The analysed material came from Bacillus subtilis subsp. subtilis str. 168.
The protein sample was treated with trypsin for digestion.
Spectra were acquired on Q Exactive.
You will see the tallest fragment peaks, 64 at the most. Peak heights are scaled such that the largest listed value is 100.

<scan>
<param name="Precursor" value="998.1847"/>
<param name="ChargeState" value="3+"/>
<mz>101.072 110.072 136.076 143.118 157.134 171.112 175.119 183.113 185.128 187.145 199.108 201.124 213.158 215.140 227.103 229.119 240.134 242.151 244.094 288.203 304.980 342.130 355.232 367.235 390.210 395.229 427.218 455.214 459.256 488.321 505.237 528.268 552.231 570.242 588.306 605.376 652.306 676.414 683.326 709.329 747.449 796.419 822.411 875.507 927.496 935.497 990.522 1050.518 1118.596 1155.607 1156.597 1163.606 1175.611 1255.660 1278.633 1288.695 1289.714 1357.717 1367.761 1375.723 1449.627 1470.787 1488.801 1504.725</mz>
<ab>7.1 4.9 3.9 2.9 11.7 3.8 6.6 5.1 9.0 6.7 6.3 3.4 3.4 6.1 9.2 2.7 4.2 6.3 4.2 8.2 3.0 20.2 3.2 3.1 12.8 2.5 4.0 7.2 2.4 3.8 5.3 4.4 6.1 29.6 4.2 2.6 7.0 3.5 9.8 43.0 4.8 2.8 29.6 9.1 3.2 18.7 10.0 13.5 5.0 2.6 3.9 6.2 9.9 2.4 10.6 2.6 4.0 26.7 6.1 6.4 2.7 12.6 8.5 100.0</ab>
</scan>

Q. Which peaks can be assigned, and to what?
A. 101.072 immonium Q, 110.072 immonium H, 143.118 internal LG-CO, 157.134 a2, 171.112 internal LG, 175.119 y1, 183.113 internal LS-H2O, 185.128 b2, 199.108 internal PE-CO, 201.124 internal LS, 227.103 internal PE, 229.119 internal DL, 242.151 b3, 244.094 internal QD, 342.130 internal PED, 355.232 b4, 390.210 y3, 427.218 internal SIPE, 455.214 internal IPED, 505.237 y4, 570.242 internal PEDLD, 588.306 b12^2, 605.376 b6, 652.306 y5, 676.414 b7, 683.326 internal PEDLDI, 709.329 y6, 747.449 b8, 822.411 y7, 875.507 b9, 935.497 y8, 990.522 b10, 1050.518 y9, 1118.596 b11, 1163.606 y10, 1175.611 b12, 1278.633 y11, 1288.695 b13, 1357.717 b14-H2O, 1375.723 b14, 1470.787 b15-H2O, 1488.801 b15, 1504.725 y13

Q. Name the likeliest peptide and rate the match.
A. ALGIIHAAQDQGLSIPEDLDIIGFDNTR
Estimated confidence: very strong
Also possible: n/a

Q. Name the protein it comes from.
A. Catabolite control protein A (ccpA, P25144), residues 252 to 279.

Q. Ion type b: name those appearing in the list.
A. b2, b3, b4, b6, b7, b8, b9, b10, b11, b12, b13, b14 and b15.